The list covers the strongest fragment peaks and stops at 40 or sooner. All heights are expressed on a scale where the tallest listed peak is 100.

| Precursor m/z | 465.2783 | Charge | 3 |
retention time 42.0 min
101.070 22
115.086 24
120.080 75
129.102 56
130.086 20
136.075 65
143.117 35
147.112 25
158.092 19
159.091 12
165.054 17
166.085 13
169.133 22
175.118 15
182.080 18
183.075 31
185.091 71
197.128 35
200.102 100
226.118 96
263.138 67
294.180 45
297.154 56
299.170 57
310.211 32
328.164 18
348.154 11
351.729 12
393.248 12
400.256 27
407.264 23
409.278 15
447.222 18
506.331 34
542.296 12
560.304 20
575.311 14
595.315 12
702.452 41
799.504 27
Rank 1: AQVPQAPPVLVFK
Probability: 0.99
Molecular formula: C67H108N16O16
Share of listed intensity explained: 64%
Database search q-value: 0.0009
Cleavage: one end was not made by the enzyme
Order not shown by the fragments: A1-Q2, P4-A6, P8-V9
Annotation: 101.070 = immonium Q, 120.080 = immonium F, 129.102 = y1-H2O+, 130.086 = y1-NH3+, 147.112 = y1+, 183.075 = b2-NH3+, 197.128 = y3++, 200.102 = b2+, 226.118 = int(PQ), 294.180 = y2+, 297.154 = int(PQA), 299.170 = b3+, 310.211 = int(PVL), 351.729 = y6++, 393.248 = y3+, 400.256 = y7++, 407.264 = int(PPVL), 409.278 = int(PVLV), 506.331 = y4+, 595.315 = b6+, 702.452 = y6+, 799.504 = y7+

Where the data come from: Conditions of this sample: genotype: wild type. enzyme=trypsin. Which fragmentation method? HCD.